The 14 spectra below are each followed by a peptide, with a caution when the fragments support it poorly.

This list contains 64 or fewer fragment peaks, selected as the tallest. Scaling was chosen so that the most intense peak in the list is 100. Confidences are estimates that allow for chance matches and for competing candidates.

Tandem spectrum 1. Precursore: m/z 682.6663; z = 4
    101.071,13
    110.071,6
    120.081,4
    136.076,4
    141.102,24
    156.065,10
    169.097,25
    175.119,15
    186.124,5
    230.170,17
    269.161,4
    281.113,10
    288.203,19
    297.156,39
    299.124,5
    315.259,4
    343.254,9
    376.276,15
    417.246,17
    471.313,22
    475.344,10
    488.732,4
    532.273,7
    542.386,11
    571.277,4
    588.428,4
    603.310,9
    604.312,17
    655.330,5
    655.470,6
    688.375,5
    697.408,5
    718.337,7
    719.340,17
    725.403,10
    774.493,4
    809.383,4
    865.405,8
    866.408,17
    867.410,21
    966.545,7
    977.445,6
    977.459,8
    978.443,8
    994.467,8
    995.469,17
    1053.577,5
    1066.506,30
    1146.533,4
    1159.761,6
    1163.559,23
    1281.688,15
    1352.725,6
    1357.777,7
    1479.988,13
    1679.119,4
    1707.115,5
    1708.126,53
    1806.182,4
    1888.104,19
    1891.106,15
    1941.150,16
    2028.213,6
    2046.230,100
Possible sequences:
1) [TMT6plex]-LK[TMT6plex]PK[TMT6plex]PIDVQVITHHMQR 0.90
Source protein: Actin-related protein 3 (ACTR3, P61158)
Organism: Homo sapiens
Order not shown by the fragments: K2-D7, V8-Q9, T12-H13, H14-Q16
Fragment annotation: imm Q 101.071 | imm H 110.071 | y1 175.119 | cleaved tag 230.170 | a1 315.259 | b1 343.254 | y4 571.277 | y6 809.383 | b7 1479.988 | a9 1679.119 | b9 1707.115 | b10 1806.182

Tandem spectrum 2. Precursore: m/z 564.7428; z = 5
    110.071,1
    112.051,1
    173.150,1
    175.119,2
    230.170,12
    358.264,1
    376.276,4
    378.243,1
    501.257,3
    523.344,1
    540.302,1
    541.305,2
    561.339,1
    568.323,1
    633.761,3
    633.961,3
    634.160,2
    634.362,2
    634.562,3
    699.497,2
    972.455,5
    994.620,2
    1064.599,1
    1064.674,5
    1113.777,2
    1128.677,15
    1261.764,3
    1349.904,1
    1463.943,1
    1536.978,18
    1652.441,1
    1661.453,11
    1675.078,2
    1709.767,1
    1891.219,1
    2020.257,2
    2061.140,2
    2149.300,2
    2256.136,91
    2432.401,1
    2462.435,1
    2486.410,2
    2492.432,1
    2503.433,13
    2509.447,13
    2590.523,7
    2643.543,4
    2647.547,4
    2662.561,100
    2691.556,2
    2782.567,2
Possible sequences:
1) [TMT6plex]-AQIEEEK[TMT6plex]K[TMT6plex]NAEK[TMT6plex]EK[TMT6plex] 0.90
Source protein: N-alpha-acetyltransferase 15, NatA auxiliary subunit (NAA15, Q9BXJ9)
Organism: Homo sapiens
Order not shown by the fragments: A1-E4, K7-E13
Fragment annotation: cleaved tag 230.170 | y1-18 358.264 | y1 376.276 | precursor-17^5 561.339 | y8 1891.219 | y9 2020.257 | y10 2149.300

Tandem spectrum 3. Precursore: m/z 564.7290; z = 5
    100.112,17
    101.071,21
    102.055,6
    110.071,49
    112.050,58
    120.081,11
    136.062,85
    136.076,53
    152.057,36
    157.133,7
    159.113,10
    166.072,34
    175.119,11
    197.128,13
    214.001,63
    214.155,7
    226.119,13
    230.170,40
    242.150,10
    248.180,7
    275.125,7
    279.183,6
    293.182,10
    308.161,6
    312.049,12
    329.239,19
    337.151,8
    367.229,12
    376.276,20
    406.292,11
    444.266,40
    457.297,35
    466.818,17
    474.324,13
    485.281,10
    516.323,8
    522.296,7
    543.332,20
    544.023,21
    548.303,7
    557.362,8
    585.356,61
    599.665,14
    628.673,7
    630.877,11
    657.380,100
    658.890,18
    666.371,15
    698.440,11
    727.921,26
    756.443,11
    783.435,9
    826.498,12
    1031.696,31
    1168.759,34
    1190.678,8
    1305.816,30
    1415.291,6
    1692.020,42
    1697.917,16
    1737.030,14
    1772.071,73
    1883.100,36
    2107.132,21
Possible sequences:
1) [TMT6plex]-DVVNVYEPQLQHHVAQK[TMT6plex]K[TMT6plex] 0.98
Source protein: UDP-N-acetylhexosamine pyrophosphorylase (UAP1, Q16222)
Organism: Homo sapiens
Order not shown by the fragments: D1-V2, Y6-E7, P8-Q9, L10-Q11, A15-K17
Fragment annotation: imm Q 101.071 | imm E 102.055 | imm H 110.071 | imm Y 136.076 | cleaved tag 230.170 | y1 376.276 | b2 444.266 | y4^2 466.818 | y9^3 516.323 | b3 543.332 | int AQK[TMT6plex] 557.362 | b4 657.380 | b5 756.443 | y5 1031.696 | y6 1168.759 | y7 1305.816 | y11 1772.071 | y12-18 1883.100

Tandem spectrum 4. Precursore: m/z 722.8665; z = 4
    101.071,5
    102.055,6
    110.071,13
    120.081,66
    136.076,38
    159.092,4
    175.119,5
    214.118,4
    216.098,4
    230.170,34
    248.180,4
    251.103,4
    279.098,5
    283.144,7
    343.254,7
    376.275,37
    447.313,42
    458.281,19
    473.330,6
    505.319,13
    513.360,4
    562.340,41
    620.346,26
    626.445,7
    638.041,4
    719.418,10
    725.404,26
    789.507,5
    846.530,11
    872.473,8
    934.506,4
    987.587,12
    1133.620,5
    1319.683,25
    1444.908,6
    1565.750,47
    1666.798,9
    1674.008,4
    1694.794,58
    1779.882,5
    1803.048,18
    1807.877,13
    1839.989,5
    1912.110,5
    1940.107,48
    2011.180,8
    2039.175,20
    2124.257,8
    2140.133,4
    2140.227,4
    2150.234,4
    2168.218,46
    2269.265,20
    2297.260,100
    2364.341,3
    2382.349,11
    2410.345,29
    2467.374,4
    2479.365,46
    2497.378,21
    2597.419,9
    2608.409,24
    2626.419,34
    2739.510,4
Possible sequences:
1) [TMT6plex]-HDK[TMT6plex]YMADMDELFSQVDEK[TMT6plex] 0.99
Source protein: E3 ubiquitin-protein ligase CHIP (STUB1, Q9UNE7)
Organism: Homo sapiens
Order not shown by the fragments: H1-M5, A6-D7, M8-D9, S13-Q14
Fragment annotation: imm Q 101.071 | imm E 102.055 | imm H 110.071 | imm F 120.081 | imm Y 136.076 | cleaved tag 230.170 | y1 376.275 | y2 505.319 | y3 620.346 | y4 719.418 | y6 934.506 | b5 1133.620 | b7 1319.683 | b9 1565.750 | y12-18 1666.798 | b10 1694.794 | a11 1779.882 | b11 1807.877

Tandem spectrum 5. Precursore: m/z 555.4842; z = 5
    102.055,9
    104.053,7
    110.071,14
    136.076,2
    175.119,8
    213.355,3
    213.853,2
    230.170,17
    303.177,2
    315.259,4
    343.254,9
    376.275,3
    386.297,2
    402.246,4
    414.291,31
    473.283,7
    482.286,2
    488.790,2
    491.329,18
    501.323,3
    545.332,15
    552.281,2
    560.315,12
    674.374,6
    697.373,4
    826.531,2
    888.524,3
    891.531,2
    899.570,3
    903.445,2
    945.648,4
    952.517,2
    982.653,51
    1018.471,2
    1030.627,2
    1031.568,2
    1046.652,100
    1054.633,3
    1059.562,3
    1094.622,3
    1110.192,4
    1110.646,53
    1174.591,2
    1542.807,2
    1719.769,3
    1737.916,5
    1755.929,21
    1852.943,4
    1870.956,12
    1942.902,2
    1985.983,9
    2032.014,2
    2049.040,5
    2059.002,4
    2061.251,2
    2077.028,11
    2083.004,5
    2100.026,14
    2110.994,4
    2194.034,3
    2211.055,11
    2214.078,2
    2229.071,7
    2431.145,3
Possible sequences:
1) [TMT6plex]-IAMENDDGRTEEEK[TMT6plex]HSAVQR 0.99
Source protein: Ataxin-2-like protein (ATXN2L, Q8WWM7)
Organism: Homo sapiens
Order not shown by the fragments: G8-R9, T10-E13
Fragment annotation: imm E 102.055 | imm M 104.053 | imm H 110.071 | y1 175.119 | cleaved tag 230.170 | y2 303.177 | a1 315.259 | b1 343.254 | a2 386.297 | y3 402.246 | b2 414.291 | y4 473.283 | b3 545.332 | y5 560.315 | b4 674.374 | y6 697.373 | b6 903.445 | b7 1018.471 | y7 1054.633 | y11 1542.807 | b13 1719.769 | y13-18 1737.916 | y13 1755.929 | y14-18 1852.943 | y14 1870.956 | y15 1985.983 | a14 2049.040 | b14-18 2059.002 | b14 2077.028 | y16-17 2083.004 | y16 2100.026 | y17-18 2211.055 | b15 2214.078 | y17 2229.071 | y19 2431.145

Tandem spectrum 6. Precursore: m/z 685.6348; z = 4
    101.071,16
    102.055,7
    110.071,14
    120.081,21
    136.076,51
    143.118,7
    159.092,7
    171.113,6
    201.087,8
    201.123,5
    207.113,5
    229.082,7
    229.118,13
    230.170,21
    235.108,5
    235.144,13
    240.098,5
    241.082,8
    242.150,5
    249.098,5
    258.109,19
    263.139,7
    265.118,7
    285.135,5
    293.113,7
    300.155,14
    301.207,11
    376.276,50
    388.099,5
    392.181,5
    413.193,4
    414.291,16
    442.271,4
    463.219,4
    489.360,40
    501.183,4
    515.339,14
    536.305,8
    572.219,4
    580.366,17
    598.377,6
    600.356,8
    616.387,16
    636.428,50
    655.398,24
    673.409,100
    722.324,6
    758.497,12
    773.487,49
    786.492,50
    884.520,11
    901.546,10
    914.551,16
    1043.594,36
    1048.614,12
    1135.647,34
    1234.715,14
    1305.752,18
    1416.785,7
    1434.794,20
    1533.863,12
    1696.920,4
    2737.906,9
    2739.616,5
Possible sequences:
1) [TMT6plex]-AITTGLQEYVEAVSFQHFIK[TMT6plex] 0.99
Source protein: Translin-associated protein X (TSNAX, Q99598)
Organism: Homo sapiens
Order not shown by the fragments: V10-E11
Fragment annotation: imm Q 101.071 | imm E 102.055 | imm H 110.071 | imm F 120.081 | imm Y 136.076 | int GL-28 143.118 | int GL 171.113 | int EA 201.087 | int VE-28 201.123 | int SF-28 207.113 | int VE 229.118 | cleaved tag 230.170 | int SF 235.108 | int YV-28 235.144 | int QE-18 240.098 | int LQ 242.150 | int QE 258.109 | int YV 263.139 | int EY-28 265.118 | int HF 285.135 | int EY 293.113 | int VEA 300.155 | b1 301.207 | y1 376.276 | int EYV 392.181 | int FQH 413.193 | b2 414.291 | int YVEA 463.219 | y2 489.360 | b3 515.339 | b4-18 598.377 | b4 616.387 | y3 636.428 | b5-18 655.398 | b5 673.409 | a6 758.497 | y4 773.487 | b6 786.492 | y5-17 884.520 | y5 901.546 | b7 914.551 | b8 1043.594 | y6 1048.614 | y7 1135.647 | y8 1234.715 | y9 1305.752 | y11 1533.863 | y12 1696.920

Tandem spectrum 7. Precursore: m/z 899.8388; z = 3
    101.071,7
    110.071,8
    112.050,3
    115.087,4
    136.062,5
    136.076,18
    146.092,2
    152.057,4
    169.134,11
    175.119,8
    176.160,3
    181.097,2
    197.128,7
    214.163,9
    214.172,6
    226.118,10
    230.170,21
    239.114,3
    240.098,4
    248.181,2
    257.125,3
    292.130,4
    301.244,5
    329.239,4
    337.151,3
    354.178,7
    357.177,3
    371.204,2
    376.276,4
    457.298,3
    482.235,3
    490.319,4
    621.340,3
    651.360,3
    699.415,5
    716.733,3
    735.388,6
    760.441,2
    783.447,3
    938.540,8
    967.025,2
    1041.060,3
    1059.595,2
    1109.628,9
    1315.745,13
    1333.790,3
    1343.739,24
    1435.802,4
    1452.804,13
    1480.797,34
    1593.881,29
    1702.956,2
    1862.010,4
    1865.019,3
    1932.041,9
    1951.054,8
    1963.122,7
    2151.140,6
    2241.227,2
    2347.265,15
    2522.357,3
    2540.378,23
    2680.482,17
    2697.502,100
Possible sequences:
1) [TMT6plex]-VQYDLQK[TMT6plex]ANSSATETINK[TMT6plex] 0.90
Source protein: Desmoplakin (DSP, P15924)
Organism: Homo sapiens
Order not shown by the fragments: Y3-D4, L5-K7, A8-T13, E14-I16
Fragment annotation: imm Q 101.071 | imm Y 136.076 | cleaved tag 230.170 | a1 301.244 | b1 329.239 | y1 376.276 | b2 457.298 | y2 490.319 | b4 735.388 | b7 1333.790 | b13 1865.019 | y14 1963.122 | y16 2241.227 | precursor 2697.502

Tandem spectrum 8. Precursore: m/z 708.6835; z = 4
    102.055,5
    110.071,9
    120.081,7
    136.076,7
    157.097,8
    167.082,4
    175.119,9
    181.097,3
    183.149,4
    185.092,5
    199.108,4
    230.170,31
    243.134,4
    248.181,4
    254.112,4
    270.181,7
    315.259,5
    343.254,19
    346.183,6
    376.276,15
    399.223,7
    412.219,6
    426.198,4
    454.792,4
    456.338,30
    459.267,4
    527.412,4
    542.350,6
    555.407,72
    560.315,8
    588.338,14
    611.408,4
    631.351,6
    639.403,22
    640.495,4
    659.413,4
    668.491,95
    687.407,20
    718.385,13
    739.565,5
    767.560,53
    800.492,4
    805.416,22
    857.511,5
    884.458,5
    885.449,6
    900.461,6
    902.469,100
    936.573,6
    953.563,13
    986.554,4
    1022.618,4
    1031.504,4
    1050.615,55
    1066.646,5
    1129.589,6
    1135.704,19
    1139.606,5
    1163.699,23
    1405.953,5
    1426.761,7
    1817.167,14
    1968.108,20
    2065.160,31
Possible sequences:
1) [TMT6plex]-LIVLVPPSK[TMT6plex]PTVNIPSSATIGNR 0.99
Source protein: Junctional adhesion molecule A (F11R, Q9Y624)
Organism: Homo sapiens
Order not shown by the fragments: P7-K9, P10-V12, G21-N22
Fragment annotation: int PS-28 157.097 | int PS-18 167.082 | y1 175.119 | int PT-18 181.097 | int PS 185.092 | int PT 199.108 | cleaved tag 230.170 | a1 315.259 | b1 343.254 | y3 346.183 | int PTVN 412.219 | b2 456.338 | y4 459.267 | a3 527.412 | int PSK[TMT6plex] 542.350 | b3 555.407 | y5 560.315 | y6 631.351 | int PPSK[TMT6plex] 639.403 | a4 640.495 | b4 668.491 | y7 718.385 | a5 739.565 | b5 767.560 | y8 805.416 | y9-18 884.458 | y9-17 885.449 | y9 902.469 | y11 1129.589 | b9 1405.953 | y14 1426.761 | b13 1817.167 | y17 1968.108 | y18 2065.160

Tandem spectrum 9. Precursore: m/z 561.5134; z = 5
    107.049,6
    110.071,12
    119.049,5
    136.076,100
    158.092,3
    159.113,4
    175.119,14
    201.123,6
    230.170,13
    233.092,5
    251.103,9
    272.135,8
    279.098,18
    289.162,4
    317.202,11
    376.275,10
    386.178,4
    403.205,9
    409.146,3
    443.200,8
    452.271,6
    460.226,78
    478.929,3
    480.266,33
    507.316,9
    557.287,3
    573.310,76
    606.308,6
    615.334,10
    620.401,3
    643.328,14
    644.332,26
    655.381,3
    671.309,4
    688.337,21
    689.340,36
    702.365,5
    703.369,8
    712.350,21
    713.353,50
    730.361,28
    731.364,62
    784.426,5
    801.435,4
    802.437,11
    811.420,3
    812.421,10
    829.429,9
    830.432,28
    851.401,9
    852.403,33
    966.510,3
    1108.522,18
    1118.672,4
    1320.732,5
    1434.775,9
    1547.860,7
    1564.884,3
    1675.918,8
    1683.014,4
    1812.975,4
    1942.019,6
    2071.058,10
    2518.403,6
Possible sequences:
1) [TMT6plex]-K[TMT6plex]RPYDSDNLQHEELLMK[TMT6plex] 0.99
Source protein: ELMO domain-containing protein 2 (ELMOD2, Q8IZ81)
Organism: Homo sapiens
Order not shown by the fragments: K1-D5, S6-D7
Fragment annotation: imm H 110.071 | imm Y 136.076 | cleaved tag 230.170 | y1 376.275 | b8^3 478.929 | y2 507.316 | y3 620.401 | b5 1118.672 | b7 1320.732 | b8 1434.775 | b9 1547.860 | b10 1675.918 | b11 1812.975 | b12 1942.019 | b13 2071.058

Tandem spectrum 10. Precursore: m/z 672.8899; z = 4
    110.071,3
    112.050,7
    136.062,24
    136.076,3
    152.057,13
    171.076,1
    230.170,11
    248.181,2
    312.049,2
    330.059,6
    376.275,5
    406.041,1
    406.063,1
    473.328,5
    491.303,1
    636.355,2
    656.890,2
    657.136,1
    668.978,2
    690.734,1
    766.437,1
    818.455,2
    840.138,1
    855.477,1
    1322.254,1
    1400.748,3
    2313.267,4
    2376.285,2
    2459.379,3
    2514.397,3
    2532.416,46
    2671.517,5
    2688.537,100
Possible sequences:
1) [TMT6plex]-YK[TMT6plex]TQYEELK[TMT6plex]AQQDK[TMT6plex] 0.90
Source protein: Nucleoprotein TPR (TPR, P12270)
Organism: Homo sapiens
Order not shown by the fragments: Y1-Q4, Y5-E6, L8-K9, A10-Q11
Fragment annotation: imm Y 136.076 | cleaved tag 230.170 | y1 376.275 | y2 491.303 | b6^2 636.355 | b11^3 690.734 | y5 818.455 | y10^2 855.477 | b7 1400.748 | b13 2313.267 | precursor 2688.537

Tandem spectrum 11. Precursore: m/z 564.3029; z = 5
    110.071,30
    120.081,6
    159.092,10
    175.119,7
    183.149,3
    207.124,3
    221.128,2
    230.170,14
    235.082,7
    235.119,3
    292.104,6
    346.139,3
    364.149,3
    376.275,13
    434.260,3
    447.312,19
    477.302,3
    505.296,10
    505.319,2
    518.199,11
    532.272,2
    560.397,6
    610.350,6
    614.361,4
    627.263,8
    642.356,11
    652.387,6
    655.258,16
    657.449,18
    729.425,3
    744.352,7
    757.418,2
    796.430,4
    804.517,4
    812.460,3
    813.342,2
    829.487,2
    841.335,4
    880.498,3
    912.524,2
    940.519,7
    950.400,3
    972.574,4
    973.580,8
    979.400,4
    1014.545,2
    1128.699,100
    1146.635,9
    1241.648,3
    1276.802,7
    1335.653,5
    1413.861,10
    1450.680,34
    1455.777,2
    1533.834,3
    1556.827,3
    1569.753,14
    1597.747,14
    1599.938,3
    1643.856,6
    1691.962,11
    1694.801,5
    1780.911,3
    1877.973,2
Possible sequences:
1) [TMT6plex]-FGAHLGQPHSTTIIIRDPDELDR 0.99
Source protein: Integrin beta-4 (ITGB4, P16144)
Organism: Homo sapiens
Order not shown by the fragments: F1-G2, L5-G6, T12-I13, I14-D17, P18-D19, E20-D22
Fragment annotation: imm H 110.071 | imm F 120.081 | y1 175.119 | cleaved tag 230.170 | b2 434.260 | a3 477.302 | b3 505.296 | y4 532.272 | a4 614.361 | b4 642.356 | y6 744.352 | b6 812.460 | a7 912.524 | b7 940.519 | y10 1241.648 | y12 1455.777 | y13 1556.827 | y14 1643.856 | y15 1780.911 | y16 1877.973

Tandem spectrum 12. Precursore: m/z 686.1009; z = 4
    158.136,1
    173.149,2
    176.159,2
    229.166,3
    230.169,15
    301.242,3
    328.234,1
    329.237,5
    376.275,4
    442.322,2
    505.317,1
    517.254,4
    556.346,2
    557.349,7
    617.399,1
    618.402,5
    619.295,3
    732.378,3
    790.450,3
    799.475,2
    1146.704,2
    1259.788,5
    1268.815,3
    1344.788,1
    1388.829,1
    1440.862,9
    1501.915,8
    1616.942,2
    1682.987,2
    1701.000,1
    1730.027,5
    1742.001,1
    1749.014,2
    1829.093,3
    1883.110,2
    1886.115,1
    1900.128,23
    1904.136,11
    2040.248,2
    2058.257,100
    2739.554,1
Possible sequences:
1) [TMT6plex]-MEEIVEGC[Carbamidomethyl]TGALHILARDPMNR 0.60
Fragment annotation: cleaved tag 230.169 | y4 517.254 | b3 619.295 | b4 732.378

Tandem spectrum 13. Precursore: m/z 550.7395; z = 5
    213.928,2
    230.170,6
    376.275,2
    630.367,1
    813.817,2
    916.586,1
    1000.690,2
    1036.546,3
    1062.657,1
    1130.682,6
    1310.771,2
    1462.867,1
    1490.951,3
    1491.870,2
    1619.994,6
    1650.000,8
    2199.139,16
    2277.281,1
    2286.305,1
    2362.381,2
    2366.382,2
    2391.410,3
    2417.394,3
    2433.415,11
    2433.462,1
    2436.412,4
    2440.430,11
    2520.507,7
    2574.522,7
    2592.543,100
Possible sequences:
1) [TMT6plex]-SIK[TMT6plex]EVDEAK[TMT6plex]AK[TMT6plex]EEK[TMT6plex] 0.90
Source protein: Calpastatin (CAST, P20810)
Organism: Homo sapiens
Order not shown by the fragments: I2-E4, V5-D6, A8-K9, A10-E13
Fragment annotation: cleaved tag 230.170 | y1 376.275 | b7^2 630.367 | b4 916.586 | y5 1062.657 | b6 1130.682 | y7 1490.951 | y8 1619.994 | y13 2433.462

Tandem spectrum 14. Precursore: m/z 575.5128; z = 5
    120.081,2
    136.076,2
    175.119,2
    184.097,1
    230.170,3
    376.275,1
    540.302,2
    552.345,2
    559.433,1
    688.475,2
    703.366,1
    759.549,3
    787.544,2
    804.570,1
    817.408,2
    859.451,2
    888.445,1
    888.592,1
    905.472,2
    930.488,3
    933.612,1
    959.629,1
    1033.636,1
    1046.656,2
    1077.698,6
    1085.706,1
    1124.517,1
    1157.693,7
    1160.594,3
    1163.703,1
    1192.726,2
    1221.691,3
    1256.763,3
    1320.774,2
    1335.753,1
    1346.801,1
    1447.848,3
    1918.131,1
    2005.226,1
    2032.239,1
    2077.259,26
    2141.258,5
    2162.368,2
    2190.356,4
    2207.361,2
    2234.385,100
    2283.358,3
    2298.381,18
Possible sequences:
1) [TMT6plex]-LYHSEAFTVNFGDTEEAK[TMT6plex]K[TMT6plex] 0.90
Source protein: Alpha-1-antitrypsin (SERPINA1, P01009)
Organism: Homo sapiens
Order not shown by the fragments: L1-E5, F7-F11, G12-D13, T14-E15, A17-K18
Fragment annotation: imm F 120.081 | imm Y 136.076 | cleaved tag 230.170 | y1 376.275 | y3-17 787.544 | y3 804.570 | b5 859.451 | b6 930.488 | y4 933.612 | b8-18 1160.594 | y6 1163.703 | y8 1335.753

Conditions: The sample is from Homo sapiens. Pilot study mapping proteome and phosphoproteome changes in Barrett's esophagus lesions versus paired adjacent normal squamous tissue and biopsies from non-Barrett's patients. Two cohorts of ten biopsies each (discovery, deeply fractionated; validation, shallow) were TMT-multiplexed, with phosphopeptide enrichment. The digest was prepared with trypsin. The experiment used Q Exactive HF-X as its mass spectrometer. The software merged each recognised isotope cluster into one peak at charge 1.